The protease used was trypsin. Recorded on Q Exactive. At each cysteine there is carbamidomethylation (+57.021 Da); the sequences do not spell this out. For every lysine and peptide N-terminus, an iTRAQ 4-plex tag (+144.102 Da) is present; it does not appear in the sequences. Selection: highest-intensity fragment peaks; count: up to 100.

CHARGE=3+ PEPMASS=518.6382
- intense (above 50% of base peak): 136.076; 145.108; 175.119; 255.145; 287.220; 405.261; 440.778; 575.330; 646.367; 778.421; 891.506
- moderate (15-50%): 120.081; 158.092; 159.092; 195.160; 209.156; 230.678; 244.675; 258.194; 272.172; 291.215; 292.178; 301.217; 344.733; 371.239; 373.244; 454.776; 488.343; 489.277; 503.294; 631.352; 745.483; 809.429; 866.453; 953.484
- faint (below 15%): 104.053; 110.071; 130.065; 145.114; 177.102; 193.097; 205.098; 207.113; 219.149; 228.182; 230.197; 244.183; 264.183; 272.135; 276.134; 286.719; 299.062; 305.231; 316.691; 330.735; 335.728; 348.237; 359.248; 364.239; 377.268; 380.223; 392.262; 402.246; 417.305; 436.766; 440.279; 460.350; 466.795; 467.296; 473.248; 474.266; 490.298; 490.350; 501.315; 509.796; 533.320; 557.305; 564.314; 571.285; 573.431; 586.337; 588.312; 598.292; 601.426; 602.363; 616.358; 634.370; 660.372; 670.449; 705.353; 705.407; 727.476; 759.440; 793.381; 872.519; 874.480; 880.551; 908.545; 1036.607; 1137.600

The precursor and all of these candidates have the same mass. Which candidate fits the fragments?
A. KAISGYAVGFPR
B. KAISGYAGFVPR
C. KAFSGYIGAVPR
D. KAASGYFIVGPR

B
Compare the matched b and y ions: 20 for A, 22 for B, 8 for C and 7 for D.

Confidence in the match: 99%
Fragment assignments: 575.330 = y5, 646.367 = y6, 136.076 = imm Y, 145.108 = intact tag, 175.119 = y1, 255.145 = y2-NH3, 953.484 = y9, 373.244 = b5++, 272.172 = y2, 244.675 = b2++, 120.081 = imm F, 745.483 = b5, 866.453 = y8, 301.217 = b3++, 454.776 = b6++, 488.343 = b2, 209.156 = b1++, 158.092 = y1-NH3, 371.239 = y3, 344.733 = b4++, 809.429 = y7, 364.239 = b5-H2O++, 276.134 = int(AGF), 335.728 = b4-H2O++, 601.426 = b3, 880.551 = a6, 727.476 = b5-H2O, 670.449 = b4-H2O, 509.796 = b8-H2O++, 490.298 = b7++, 573.431 = a3, 417.305 = b1, 908.545 = b6, 1036.607 = b8, 460.350 = a2, 205.098 = int(GF), 1137.600 = y11, 177.102 = int(GF-CO)